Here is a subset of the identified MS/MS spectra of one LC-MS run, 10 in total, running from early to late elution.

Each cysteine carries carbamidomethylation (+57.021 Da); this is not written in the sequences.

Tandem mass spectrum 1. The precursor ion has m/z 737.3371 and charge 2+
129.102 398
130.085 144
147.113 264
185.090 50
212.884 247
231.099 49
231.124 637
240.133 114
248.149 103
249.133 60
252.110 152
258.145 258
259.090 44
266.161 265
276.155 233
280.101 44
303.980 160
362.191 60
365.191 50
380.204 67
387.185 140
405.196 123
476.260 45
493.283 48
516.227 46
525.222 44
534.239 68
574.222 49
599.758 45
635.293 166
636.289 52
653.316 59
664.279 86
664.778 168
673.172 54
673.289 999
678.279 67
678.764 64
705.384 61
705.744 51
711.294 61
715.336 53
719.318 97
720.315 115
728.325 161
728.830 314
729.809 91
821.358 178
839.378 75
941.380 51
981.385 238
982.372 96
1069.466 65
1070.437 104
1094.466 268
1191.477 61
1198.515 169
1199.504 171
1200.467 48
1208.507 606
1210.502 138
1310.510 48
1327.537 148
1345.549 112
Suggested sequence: KHNLCGETEEEK, 0.99
Calculated monoisotopic mass: 1472.6566 Da; Explained intensity: 72%; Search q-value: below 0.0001
Peak identities: 129.102: y1-H2O | 130.085: y1-NH3 | 147.113: y1 | 231.099: internal ET | 248.149: b2-H2O | 249.133: b2-NH3 | 252.110: internal HN | 258.145: y2-H2O | 259.090: internal EE | 266.161: b2 | 276.155: y2 | 362.191: b3-H2O | 365.191: internal HNL | 380.204: b3 | 387.185: y3-H2O | 405.196: y3 | 476.260: b4-NH3 | 493.283: b4 | 516.227: y4-H2O | 525.222: internal HNLC | 534.239: y4 | 599.758: b10 2+ | 635.293: y5 | 636.289: b5-NH3 | 653.316: b5 | 664.279: b11 2+ | 664.778: y11-NH3 2+ | 673.289: y11 2+ | 728.325: p-H2O 2+ | 728.830: p-NH3 2+ | 821.358: y7 | 839.378: b7 | 981.385: y8 | 1069.466: b9 | 1094.466: y9 | 1191.477: y10-NH3 | 1198.515: b10 | 1208.507: y10 | 1310.510: b11-NH3 | 1327.537: b11 | 1345.549: y11

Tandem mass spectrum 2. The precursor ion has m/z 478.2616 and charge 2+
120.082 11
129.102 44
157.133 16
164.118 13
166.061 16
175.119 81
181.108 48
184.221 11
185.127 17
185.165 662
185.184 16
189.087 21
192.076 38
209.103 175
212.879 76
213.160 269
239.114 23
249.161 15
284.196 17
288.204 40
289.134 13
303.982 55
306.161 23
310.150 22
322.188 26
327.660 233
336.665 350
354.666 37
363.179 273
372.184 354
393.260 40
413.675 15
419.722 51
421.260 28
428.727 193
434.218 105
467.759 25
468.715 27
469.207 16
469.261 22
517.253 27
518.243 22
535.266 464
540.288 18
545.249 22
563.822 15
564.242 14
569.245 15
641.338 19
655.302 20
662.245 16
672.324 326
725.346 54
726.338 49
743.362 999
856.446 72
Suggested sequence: VIAHTQMR, 0.99
Calculated monoisotopic mass: 954.5069 Da; Explained intensity: 89%; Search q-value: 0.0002
Peak identities: 157.133: internal IA-CO | 175.119: y1 | 181.108: internal AH-CO | 185.127: internal IA | 185.165: a2 | 209.103: internal AH | 213.160: b2 | 239.114: internal HT | 284.196: b3 | 289.134: y2-NH3 | 306.161: y2 | 310.150: internal AHT | 322.188: internal IAH | 327.660: y5-H2O 2+ | 336.665: y5 2+ | 363.179: y6-H2O 2+ | 372.184: y6 2+ | 393.260: a4 | 419.722: y7-H2O 2+ | 421.260: b4 | 428.727: y7 2+ | 434.218: y3 | 469.261: p-H2O 2+ | 517.253: y4-H2O | 518.243: y4-NH3 | 535.266: y4 | 655.302: y5-NH3 | 672.324: y5 | 725.346: y6-H2O | 726.338: y6-NH3 | 743.362: y6 | 856.446: y7

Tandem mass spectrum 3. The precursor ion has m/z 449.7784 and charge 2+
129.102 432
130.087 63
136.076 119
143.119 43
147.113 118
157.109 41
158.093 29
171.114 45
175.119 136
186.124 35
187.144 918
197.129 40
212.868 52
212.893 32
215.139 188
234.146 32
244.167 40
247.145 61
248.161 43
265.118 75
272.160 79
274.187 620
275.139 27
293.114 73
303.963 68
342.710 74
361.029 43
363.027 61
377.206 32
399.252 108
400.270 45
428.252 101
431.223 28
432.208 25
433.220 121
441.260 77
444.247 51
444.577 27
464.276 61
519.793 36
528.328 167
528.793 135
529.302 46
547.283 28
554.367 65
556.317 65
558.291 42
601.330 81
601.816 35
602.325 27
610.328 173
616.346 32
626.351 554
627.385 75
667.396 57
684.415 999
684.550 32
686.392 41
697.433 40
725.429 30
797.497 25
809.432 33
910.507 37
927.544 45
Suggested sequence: TLGVQRPK, 0.99
Calculated monoisotopic mass: 897.5396 Da; Explained intensity: 50%; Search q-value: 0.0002
Peak identities: 129.102: y1-H2O | 130.087: y1-NH3 | 143.119: internal LG-CO | 147.113: y1 | 171.114: internal LG | 187.144: a2 | 197.129: b2-H2O | 215.139: b2 | 244.167: y2 | 272.160: b3 | 342.710: y6 2+ | 399.252: y7 2+ | 400.270: y3 | 441.260: p-NH3 2+ | 528.328: y4 | 627.385: y5 | 667.396: y6-NH3 | 684.415: y6 | 797.497: y7

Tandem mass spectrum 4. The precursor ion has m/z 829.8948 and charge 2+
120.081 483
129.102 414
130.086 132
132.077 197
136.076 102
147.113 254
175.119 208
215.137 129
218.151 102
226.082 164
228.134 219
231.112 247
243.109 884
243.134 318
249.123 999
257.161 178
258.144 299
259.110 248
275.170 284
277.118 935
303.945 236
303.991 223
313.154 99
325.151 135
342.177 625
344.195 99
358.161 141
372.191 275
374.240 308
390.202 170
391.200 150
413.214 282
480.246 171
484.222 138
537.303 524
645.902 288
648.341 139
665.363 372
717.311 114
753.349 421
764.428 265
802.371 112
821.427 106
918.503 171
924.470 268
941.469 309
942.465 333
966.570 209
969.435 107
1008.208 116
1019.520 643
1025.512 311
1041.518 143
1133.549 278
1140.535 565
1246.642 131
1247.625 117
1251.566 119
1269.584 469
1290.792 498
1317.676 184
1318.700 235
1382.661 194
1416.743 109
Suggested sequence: EFLEDTCVQYVQK, 0.99
Calculated monoisotopic mass: 1657.7658 Da; Explained intensity: 53%; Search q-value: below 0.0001
Peak identities: 120.081: imm(F) | 129.102: y1-H2O | 130.086: y1-NH3 | 136.076: imm(Y) | 147.113: y1 | 215.137: internal LE-CO | 228.134: internal VQ | 243.134: internal LE | 249.123: a2 | 257.161: y2-H2O | 258.144: y2-NH3 | 259.110: b2-H2O | 275.170: y2 | 277.118: b2 | 358.161: internal LED | 372.191: b3-H2O | 374.240: y3 | 390.202: b3 | 391.200: internal VQY | 537.303: y4 | 648.341: y5-NH3 | 665.363: y5 | 717.311: b6-H2O | 764.428: y6 | 924.470: y7 | 1025.512: y8 | 1140.535: y9 | 1251.566: y10-H2O | 1269.584: y10 | 1382.661: y11
Probably mixed in: NQVALNPQNTVFDAK (2+), giving 218.151: y2 | 243.109: b2 | 342.177: b3 | 413.214: b4 | 480.246: y4 | 1019.520: y9 | 1246.642: y11 | 1317.676: y12 | 1416.743: y13

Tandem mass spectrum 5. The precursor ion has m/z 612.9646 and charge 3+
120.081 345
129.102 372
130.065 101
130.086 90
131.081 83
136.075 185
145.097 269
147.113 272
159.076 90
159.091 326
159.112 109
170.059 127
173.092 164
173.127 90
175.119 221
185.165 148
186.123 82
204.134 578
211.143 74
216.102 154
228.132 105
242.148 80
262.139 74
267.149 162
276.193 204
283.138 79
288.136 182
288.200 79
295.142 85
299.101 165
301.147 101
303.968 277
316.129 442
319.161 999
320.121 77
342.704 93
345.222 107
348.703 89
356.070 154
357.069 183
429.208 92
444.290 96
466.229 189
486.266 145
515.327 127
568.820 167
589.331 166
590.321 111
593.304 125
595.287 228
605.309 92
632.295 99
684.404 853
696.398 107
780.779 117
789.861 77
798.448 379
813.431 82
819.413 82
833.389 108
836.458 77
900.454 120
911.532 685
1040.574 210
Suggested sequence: IQEYEFTDDPIDVPR, 0.90
Calculated monoisotopic mass: 1835.8578 Da; Explained intensity: 10%; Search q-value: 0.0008
Peak identities: 120.081: imm(F) | 136.075: imm(Y) | 175.119: y1 | 186.123: y3 2+ | 242.148: b2 | 348.703: y6 2+ | 486.266: y4 | 696.398: y6

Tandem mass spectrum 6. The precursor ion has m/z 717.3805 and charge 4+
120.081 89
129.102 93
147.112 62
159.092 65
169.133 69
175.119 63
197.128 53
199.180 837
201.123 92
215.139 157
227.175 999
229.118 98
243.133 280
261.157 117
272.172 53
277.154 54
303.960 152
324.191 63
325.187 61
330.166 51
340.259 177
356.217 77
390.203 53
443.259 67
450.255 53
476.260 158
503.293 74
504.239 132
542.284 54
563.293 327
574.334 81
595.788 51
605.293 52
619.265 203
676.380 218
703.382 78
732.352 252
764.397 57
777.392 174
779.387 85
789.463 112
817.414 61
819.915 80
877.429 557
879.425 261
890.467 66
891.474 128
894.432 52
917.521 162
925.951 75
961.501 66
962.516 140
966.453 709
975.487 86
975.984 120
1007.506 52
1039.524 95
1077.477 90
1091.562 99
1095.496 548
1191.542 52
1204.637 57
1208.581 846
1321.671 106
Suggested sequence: LYVELHRGEELGGGQDPVQLLSGFPR, 0.90
Calculated monoisotopic mass: 2865.4773 Da; Explained intensity: 23%; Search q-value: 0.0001
Peak identities: 120.081: imm(F) | 175.119: y1 | 272.172: y2 | 277.154: b2 | 325.187: internal PVQ | 450.255: y8-H2O 2+ | 476.260: y4 | 563.293: y5 | 605.293: b10-NH3 2+ | 676.380: y6 | 764.397: y15 2+ | 789.463: y7 | 819.915: b15 2+ | 877.429: b16 2+ | 917.521: y8 | 925.951: b17 2+ | 975.487: b18 2+ | 975.984: b18 2+ 13C | 1039.524: b19 2+

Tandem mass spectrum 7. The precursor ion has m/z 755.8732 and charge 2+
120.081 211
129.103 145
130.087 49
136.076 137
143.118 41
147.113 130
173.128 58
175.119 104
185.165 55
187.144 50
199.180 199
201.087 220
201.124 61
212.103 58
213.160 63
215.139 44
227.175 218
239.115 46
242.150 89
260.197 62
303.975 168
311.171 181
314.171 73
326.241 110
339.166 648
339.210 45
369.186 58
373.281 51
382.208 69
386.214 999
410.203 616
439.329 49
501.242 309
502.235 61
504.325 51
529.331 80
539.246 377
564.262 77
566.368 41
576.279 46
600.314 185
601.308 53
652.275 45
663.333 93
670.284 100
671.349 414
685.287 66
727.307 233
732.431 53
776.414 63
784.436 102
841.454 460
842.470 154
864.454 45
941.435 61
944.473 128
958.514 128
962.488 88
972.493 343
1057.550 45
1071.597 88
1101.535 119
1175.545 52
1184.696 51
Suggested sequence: (-17.03)-QNLAEMGLAVDPNR, 0.99
Calculated monoisotopic mass: 1509.7246 Da; Explained intensity: 62%; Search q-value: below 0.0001
Peak identities: 175.119: y1 | 201.087: internal AE | 212.103: internal PN | 242.150: internal GLA | 311.171: a3 | 314.171: internal LAE | 339.166: b3 | 369.186: y3-NH3 | 382.208: a4 | 386.214: y3 | 410.203: b4 | 501.242: y4 | 539.246: b5 | 600.314: y5 | 652.275: b6-H2O | 670.284: b6 | 671.349: y6 | 727.307: b7 | 784.436: y7 | 841.454: y8 | 972.493: y9 | 1101.535: y10
Probably mixed in: LLVILATEQPLTAK (2+), giving 147.113: y1 | 227.175: b2 | 326.241: b3 | 439.329: b4 | 529.331: y5 | 1184.696: y11

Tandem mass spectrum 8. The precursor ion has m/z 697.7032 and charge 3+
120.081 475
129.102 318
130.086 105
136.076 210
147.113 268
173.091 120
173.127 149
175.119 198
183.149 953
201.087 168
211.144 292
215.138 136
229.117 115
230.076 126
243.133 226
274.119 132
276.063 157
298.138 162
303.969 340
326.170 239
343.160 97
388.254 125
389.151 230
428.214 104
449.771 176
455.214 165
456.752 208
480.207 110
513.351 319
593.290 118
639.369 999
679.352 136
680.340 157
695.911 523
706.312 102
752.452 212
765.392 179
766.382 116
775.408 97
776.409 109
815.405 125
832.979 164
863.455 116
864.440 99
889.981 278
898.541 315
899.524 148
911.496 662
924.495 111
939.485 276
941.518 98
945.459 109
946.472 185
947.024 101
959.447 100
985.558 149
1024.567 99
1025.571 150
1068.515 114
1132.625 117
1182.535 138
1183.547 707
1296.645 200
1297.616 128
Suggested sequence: LWYENPGVFSPAQLTQIK, 0.90
Calculated monoisotopic mass: 2090.0837 Da; Explained intensity: 18%; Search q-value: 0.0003
Peak identities: 120.081: imm(F) | 129.102: y1-H2O | 130.086: y1-NH3 | 136.076: imm(Y) | 147.113: y1 | 388.254: y3 | 449.771: y8 2+ | 706.312: b5 | 898.541: y8 | 959.447: b8 | 985.558: y9 | 1132.625: y10

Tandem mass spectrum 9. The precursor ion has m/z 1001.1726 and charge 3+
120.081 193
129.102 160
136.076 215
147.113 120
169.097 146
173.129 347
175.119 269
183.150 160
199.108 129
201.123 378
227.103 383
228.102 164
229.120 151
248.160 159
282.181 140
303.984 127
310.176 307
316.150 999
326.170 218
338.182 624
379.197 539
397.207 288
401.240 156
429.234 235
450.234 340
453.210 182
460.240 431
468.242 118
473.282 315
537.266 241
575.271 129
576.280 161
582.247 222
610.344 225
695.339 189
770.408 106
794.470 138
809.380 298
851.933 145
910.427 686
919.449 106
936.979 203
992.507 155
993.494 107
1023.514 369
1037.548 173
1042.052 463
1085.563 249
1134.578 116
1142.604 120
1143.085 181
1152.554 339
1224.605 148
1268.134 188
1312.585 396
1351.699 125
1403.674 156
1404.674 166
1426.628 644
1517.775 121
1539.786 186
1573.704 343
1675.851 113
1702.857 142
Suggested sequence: (-17.03)-QVVSASYNSPIGLYSTSNIQDALHGQLR, 0.99
Calculated monoisotopic mass: 3000.4941 Da; Explained intensity: 32%; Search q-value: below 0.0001
Peak identities: 136.076: imm(Y) | 175.119: y1 | 282.181: a3 | 310.176: b3 | 379.197: b4-H2O | 397.207: b4 | 450.234: b5-H2O | 468.242: b5 | 473.282: y4 | 537.266: b6-H2O | 610.344: y5 | 770.408: y14 2+ | 794.470: y7 | 851.933: y15 2+ | 936.979: y17 2+ | 1037.548: y9 | 1042.052: y19 2+ | 1085.563: y20 2+ | 1142.604: y21 2+ | 1351.699: y12 | 1539.786: y14 | 1702.857: y15

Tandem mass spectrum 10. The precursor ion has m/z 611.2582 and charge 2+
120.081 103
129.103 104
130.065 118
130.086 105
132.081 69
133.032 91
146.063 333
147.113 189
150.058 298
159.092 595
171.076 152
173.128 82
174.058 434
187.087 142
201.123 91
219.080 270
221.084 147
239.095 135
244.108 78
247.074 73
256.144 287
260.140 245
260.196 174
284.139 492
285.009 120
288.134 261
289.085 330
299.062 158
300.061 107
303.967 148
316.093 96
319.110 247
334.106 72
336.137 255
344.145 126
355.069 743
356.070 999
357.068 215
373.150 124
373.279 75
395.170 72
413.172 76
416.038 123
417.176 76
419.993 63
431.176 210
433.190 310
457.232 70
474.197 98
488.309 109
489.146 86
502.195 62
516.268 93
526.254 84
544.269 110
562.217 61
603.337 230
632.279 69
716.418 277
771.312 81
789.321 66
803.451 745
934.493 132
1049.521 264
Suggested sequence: TWEGWEPWM, 0.99
Calculated monoisotopic mass: 1220.4961 Da; Explained intensity: 18%; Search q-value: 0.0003
Peak identities: 150.058: y1 | 159.092: imm(W) | 260.140: a2 | 288.134: b2 | 336.137: y2 | 417.176: b3 | 433.190: y3 | 474.197: b4 | 771.312: b6-H2O | 789.321: b6

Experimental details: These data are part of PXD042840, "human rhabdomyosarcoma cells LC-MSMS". Biological source: Homo sapiens. Conditions of this sample: strain: RD cell line; EV-A71 strain H; material: cells; medium: DMEM with 2% FBS; treatment: EV-A71 infection + vehicle (PBS); dose: MOI 0.01; time: 24 h. The protein sample was treated with trypsin for digestion. MS/MS on Q Exactive HF, fragmentation by HCD.